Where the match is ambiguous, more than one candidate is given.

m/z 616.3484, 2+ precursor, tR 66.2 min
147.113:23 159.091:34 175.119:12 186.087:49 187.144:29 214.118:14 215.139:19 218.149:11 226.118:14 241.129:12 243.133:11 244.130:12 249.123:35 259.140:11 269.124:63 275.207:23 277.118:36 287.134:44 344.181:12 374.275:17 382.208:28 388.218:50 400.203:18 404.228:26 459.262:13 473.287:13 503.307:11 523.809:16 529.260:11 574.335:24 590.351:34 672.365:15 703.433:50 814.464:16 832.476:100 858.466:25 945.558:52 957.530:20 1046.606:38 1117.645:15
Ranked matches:
1. (+43.01)-AATLELSEVKK: fairly high, 90%
Mods: carbamylation on the N-terminus
Formula: C53H94N14O19
Monoisotopic mass: 1230.6820 Da
Error: +0.2 ppm
Share of listed intensity explained: 64%
Cleavages seen: 9 of 10
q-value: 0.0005
Protein match: Golgin A3 (Golga3, D3ZLD5)
Location: 1207-1217
Taxon: Rattus norvegicus
Precursor neutral mass: 1230.682 Da
Annotation:
147.113 → y1
186.087 → b2
187.144 → TL-CO internal
215.139 → TL internal
243.133 → LE internal
259.140 → a3
269.124 → b3-H2O
275.207 → y2
287.134 → b3
344.181 → TLE internal
374.275 → y3
382.208 → b4-H2O
473.287 → y8^2+
523.809 → y9^2+
529.260 → b5
590.351 → y5
703.433 → y6
814.464 → y7-H2O
832.476 → y7
945.558 → y8
1046.606 → y9
1117.645 → y10

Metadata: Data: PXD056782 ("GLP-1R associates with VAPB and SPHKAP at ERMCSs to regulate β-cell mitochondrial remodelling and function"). The sample comes from Rattus norvegicus. Conditions of this sample: material: beta cell line (insulinoma cells); extract: anti-FLAG co-immunoprecipitate, on-bead tryptic digest. The proteins had been digested by trypsin. Mass spectrometer: Q Exactive. Fragmentation method: HCD.